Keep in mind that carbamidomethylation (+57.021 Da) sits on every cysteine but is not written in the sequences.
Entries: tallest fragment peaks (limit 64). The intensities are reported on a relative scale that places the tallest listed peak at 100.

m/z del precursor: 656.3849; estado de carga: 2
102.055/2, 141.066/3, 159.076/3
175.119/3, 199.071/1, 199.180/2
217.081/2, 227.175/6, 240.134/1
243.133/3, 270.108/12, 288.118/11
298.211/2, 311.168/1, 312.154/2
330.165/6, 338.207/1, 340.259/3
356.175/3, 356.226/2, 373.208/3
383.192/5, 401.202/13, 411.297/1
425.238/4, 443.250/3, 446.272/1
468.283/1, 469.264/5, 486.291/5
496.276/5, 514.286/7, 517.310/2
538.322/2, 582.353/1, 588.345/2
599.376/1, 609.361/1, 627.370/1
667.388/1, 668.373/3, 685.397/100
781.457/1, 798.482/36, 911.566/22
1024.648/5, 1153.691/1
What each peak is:
102.055: imm. E
141.066: b2-H2O
159.076: b2
175.119: y1
199.071: int(SE-H2O)
199.180: int(LL-CO)
217.081: int(SE)
227.175: int(LL)
240.134: int(PAA)
243.133: int(EL)
270.108: b3-H2O
288.118: b3
311.168: int(PAAA)
312.154: int(SEL-H2O)
330.165: int(SEL)
340.259: int(LLL)
373.208: a4
383.192: b4-H2O
401.202: b4
443.250: int(SELL)
446.272: y4
486.291: a5
496.276: b5-H2O
514.286: b5
517.310: y5
588.345: y6
599.376: a6
609.361: b6-H2O
627.370: b6
667.388: y7-H2O
668.373: y7-NH3
685.397: y7
781.457: y8-NH3
798.482: y8
911.566: y9
1024.648: y10
1153.691: y11
Rank 1: ASELLLPAAASLR 0.99
Molecular formula: C58H102N16O18
Calculated mass: 1310.7558 Da
Share of listed intensity explained: 93%
Bond coverage: 9 of 12
Observed mass: 1310.755 Da
Residues the ladder does not order: A1-S2, A10-L12

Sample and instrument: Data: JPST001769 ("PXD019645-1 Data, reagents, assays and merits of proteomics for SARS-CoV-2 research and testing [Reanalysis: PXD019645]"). Protease for the digest: trypsin. Instrument used: Orbitrap Fusion Lumos.